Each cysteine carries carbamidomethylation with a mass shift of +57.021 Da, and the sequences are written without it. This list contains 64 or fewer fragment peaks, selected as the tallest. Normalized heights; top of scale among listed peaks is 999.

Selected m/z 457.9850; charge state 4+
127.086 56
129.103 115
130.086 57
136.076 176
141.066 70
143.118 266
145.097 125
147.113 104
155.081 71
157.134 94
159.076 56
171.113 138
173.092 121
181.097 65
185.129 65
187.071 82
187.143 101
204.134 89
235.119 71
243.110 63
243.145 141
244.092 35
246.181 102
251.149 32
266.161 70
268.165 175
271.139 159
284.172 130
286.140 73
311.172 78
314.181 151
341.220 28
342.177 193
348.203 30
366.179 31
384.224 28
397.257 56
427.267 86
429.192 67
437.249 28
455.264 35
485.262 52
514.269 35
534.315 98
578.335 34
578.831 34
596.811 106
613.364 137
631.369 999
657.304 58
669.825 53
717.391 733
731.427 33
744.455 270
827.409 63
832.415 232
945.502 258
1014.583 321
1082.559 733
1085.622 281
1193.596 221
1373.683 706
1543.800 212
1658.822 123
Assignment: VADGIYQHIDVREEGK
Probability: 0.99
Next best: none
Elemental formula: C79H125N23O27
Mass error: -0.3 ppm
Intensity explained: 49%
Bonds covered: 9 of 15
Assigned peaks: 129.103 [y1-H2O] | 130.086 [y1-NH3] | 136.076 [imm Y] | 143.118 [a2] | 147.113 [y1] | 159.076 [internal AD-CO] | 171.113 [b2] | 187.071 [internal AD] | 204.134 [y2] | 244.092 [internal ADG] | 251.149 [internal HI] | 286.140 [b3] | 366.179 [internal HID] | 429.192 [internal YQH] | 596.811 [y10-H2O^2] | 717.391 [y6] | 832.415 [y7] | 945.502 [y8] | 1082.559 [y9] | 1193.596 [b11-H2O] | 1373.683 [y11] | 1543.800 [y13] | 1658.822 [y14]

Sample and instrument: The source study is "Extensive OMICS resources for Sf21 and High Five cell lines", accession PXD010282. Organisms in this study: Spodoptera frugiperda and Trichoplusia ni. Recorded for this sample: strain: High Five; material: cells; extract: tryptic peptides, high pH reversed-phase prefractionated; method: MaxQuant Andromeda peak list, HCD FTMS. Enzymatic digestion was performed using trypsin. Charge deconvolution was applied to those fragments whose charge was readable.